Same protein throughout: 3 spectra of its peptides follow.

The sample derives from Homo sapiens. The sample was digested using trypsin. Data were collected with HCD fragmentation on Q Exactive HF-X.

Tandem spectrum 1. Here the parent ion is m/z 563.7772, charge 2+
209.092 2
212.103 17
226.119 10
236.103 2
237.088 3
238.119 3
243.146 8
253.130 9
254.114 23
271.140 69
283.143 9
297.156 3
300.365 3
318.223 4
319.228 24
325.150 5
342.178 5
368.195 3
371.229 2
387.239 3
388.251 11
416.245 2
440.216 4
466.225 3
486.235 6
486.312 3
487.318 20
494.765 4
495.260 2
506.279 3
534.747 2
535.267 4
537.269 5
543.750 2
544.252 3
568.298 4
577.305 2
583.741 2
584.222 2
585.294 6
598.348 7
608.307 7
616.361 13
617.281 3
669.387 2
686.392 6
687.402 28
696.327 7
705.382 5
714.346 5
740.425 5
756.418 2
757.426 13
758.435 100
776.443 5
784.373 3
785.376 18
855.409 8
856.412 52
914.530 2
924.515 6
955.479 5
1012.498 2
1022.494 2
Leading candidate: NGVAAEVS[Phospho]PAK[Label:2H(4)]
Probability correct: 99%
Close rivals: nothing close
Labelled peaks:
209.092 2 ?
212.103 17 ?
226.119 10 ?
236.103 2 ?
237.088 3 ?
238.119 3 ?
243.146 8 a3
253.130 9 b3-18
254.114 23 b3-17
271.140 69 b3
283.143 9 ?
297.156 3 ?
300.365 3 ?
318.223 4 ?
319.228 24 y3
325.150 5 b4-17
342.178 5 b4
368.195 3 ?
371.229 2 ?
387.239 3 ?
388.251 11 y4-98
416.245 2 ?
440.216 4 ?
466.225 3 ?
486.235 6 ?
486.312 3 ?
487.318 20 y5-98
494.765 4 ?
495.260 2 ?
506.279 3 ?
534.747 2 ?
535.267 4 ?
537.269 5 ?
543.750 2 ?
544.252 3 ?
568.298 4 ?
577.305 2 ?
583.741 2 ?
584.222 2 ?
585.294 6 y5
598.348 7 ?
608.307 7 ?
616.361 13 y6-98
617.281 3 ?
669.387 2 ?
686.392 6 ?
687.402 28 y7-98
696.327 7 y6-18
705.382 5 ?
714.346 5 ?
740.425 5 ?
756.418 2 ?
757.426 13 ?
758.435 100 y8-98
776.443 5 ?
784.373 3 ?
785.376 18 y7
855.409 8 ?
856.412 52 y8
914.530 2 y10-98
924.515 6 ?
955.479 5 y9
1012.498 2 y10
1022.494 2 ?

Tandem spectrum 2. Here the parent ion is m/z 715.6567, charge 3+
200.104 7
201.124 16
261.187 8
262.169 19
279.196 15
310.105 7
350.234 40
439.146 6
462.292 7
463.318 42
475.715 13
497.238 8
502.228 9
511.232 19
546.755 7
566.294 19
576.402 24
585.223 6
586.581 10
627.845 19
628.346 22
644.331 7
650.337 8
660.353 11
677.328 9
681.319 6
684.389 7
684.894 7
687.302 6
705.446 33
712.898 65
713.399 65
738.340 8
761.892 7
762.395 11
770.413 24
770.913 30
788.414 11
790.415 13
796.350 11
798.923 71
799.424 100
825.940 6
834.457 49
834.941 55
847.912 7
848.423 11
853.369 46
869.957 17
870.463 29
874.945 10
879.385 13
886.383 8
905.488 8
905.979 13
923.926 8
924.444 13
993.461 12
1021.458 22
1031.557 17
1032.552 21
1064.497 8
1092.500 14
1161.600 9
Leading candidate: SLK[Label:2H(4)]ES[Phospho]EQES[Phospho]EEEILAQK[Label:2H(4)]
Probability correct: 98%
Close rivals: nothing close
Labelled peaks:
200.104 7 ?
201.124 16 b2
261.187 8 y2-18
262.169 19 y2-17
279.196 15 y2
310.105 7 ?
350.234 40 y3
439.146 6 ?
462.292 7 ?
463.318 42 y4
475.715 13 ?
497.238 8 ?
502.228 9 ?
511.232 19 ?
546.755 7 ?
566.294 19 ?
576.402 24 y5
585.223 6 ?
586.581 10 ?
627.845 19 ?
628.346 22 ?
644.331 7 ?
650.337 8 ?
660.353 11 b6-98
677.328 9 ?
681.319 6 ?
684.389 7 ?
684.894 7 ?
687.302 6 ?
705.446 33 y6
712.898 65 ?
713.399 65 ?
738.340 8 ?
761.892 7 ?
762.395 11 ?
770.413 24 ?
770.913 30 ?
788.414 11 b7-98
790.415 13 ?
796.350 11 ?
798.923 71 ?
799.424 100 ?
825.940 6 ?
834.457 49 ?
834.941 55 ?
847.912 7 ?
848.423 11 ?
853.369 46 ?
869.957 17 ?
870.463 29 ?
874.945 10 ?
879.385 13 ?
886.383 8 b7
905.488 8 ?
905.979 13 ?
923.926 8 y15-98^2
924.444 13 ?
993.461 12 ?
1021.458 22 ?
1031.557 17 ?
1032.552 21 y9-98
1064.497 8 ?
1092.500 14 ?
1161.600 9 y10-98

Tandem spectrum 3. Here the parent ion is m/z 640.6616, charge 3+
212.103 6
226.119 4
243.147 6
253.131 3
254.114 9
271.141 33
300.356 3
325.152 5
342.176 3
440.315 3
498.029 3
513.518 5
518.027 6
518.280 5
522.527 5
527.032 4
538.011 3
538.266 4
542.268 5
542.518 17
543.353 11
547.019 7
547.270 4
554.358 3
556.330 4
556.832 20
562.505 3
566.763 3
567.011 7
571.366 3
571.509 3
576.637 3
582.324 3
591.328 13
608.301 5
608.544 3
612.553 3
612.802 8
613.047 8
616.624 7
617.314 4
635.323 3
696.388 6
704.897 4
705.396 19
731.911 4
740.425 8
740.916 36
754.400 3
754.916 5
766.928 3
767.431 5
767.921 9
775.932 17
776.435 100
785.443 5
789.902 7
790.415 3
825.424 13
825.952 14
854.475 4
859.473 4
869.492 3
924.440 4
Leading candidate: NGVAAEVS[Phospho]PAK[Label:2H(4)]EENPR[Label:13C(6)]R[Label:13C(6)]
Probability correct: 99%
Close rivals: nothing close
Labelled peaks:
212.103 6 int. NP
226.119 4 ?
243.147 6 a3
253.131 3 b3-18
254.114 9 b3-17
271.141 33 b3
300.356 3 ?
325.152 5 b4-17
342.176 3 b4
440.315 3 y3
498.029 3 ?
513.518 5 ?
518.027 6 ?
518.280 5 ?
522.527 5 ?
527.032 4 ?
538.011 3 ?
538.266 4 ?
542.268 5 ?
542.518 17 ?
543.353 11 ?
547.019 7 ?
547.270 4 ?
554.358 3 y4
556.330 4 ?
556.832 20 y9^2
562.505 3 ?
566.763 3 ?
567.011 7 ?
571.366 3 ?
571.509 3 ?
576.637 3 ?
582.324 3 ?
591.328 13 ?
608.301 5 ?
608.544 3 ?
612.553 3 ?
612.802 8 ?
613.047 8 ?
616.624 7 ?
617.314 4 ?
635.323 3 ?
696.388 6 ?
704.897 4 ?
705.396 19 y12-98^2
731.911 4 ?
740.425 8 ?
740.916 36 y13-98^2
754.400 3 ?
754.916 5 ?
766.928 3 ?
767.431 5 ?
767.921 9 ?
775.932 17 ?
776.435 100 y14-98^2
785.443 5 ?
789.902 7 y13^2
790.415 3 ?
825.424 13 y14^2
825.952 14 ?
854.475 4 y16-98^2
859.473 4 ?
869.492 3 ?
924.440 4 ?

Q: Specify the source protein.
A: HIRA-interacting protein 3 (HIRIP3, Q9BW71).

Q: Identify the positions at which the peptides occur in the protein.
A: NGVAAEVSPAK (118-128), NGVAAEVSPAKEENPRR (118-134), SLKESEQESEEEILAQK (219-235).

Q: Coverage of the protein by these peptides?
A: Covered: 34 of 556 residues = 6%.